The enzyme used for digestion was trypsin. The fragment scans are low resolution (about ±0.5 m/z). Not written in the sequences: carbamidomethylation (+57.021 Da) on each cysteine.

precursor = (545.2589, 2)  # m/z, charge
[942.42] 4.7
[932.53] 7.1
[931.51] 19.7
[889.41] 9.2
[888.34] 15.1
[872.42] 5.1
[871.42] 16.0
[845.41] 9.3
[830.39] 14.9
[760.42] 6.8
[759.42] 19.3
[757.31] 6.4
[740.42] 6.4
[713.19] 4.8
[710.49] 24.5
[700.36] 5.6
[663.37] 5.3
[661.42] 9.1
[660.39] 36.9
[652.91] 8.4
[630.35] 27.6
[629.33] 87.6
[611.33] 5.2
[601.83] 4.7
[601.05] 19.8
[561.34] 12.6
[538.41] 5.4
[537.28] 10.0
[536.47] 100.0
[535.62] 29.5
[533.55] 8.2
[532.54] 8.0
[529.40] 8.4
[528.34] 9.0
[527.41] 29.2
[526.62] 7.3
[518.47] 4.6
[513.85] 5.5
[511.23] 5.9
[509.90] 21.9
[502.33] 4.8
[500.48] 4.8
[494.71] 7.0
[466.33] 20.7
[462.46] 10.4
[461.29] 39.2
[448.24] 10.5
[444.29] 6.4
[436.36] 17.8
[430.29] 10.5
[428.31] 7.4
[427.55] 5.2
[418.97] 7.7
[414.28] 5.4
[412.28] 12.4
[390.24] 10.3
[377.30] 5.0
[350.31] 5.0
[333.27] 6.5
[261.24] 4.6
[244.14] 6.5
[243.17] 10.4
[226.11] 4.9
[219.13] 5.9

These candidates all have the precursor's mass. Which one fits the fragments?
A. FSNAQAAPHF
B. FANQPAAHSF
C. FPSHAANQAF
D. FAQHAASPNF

FANQPAAHSF, candidate B. Matched b and y ion counts: 3 for A, 12 for B, 5 for C and 8 for D.

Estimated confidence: almost certain
Labelled peaks: 390.24 -> y3; 629.33 -> y6; 757.31 -> y7; 871.42 -> y8; 436.36 -> y8(2+); 942.42 -> y9; 219.13 -> b2; 333.27 -> b3; 700.36 -> b7; 740.42 -> y7-NH3; 444.29 -> b4-NH3; 461.29 -> y4 or b4; 536.47 -> precursor-H2O(2+); 630.35 -> y6 13C; 872.42 -> y8 13C